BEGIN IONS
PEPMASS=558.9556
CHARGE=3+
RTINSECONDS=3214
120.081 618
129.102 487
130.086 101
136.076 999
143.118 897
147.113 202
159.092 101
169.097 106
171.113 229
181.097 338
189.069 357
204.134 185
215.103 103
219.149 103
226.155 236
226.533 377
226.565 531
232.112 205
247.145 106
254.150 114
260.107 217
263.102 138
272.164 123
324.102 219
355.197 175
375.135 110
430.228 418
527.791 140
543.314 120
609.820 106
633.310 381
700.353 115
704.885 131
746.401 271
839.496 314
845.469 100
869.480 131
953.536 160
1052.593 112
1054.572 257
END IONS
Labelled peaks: y1 at 147.113, y2 at 204.134, y4 at 430.228, y5 at 543.314, y5(2+) at 272.164, y8 at 839.496, y9 at 953.536, y10 at 1052.593, b2 at 189.069, b3 at 260.107, y1-H2O at 129.102, y1-NH3 at 130.086, a3 at 232.112, F immonium at 120.081
Putative IDs:
1) MGATDFVNPAKLPEGK	0.99
PTMs: none
Theoretical neutral mass: 1673.8447 Da
Intensity explained: 36%
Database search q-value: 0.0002
Precursor neutral mass: 1673.845 Da

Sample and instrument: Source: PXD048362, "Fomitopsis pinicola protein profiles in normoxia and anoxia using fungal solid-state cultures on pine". Species sampled: Fomitopsis pinicola. The proteins had been digested by trypsin. Instrument for these spectra: Orbitrap Exploris 480.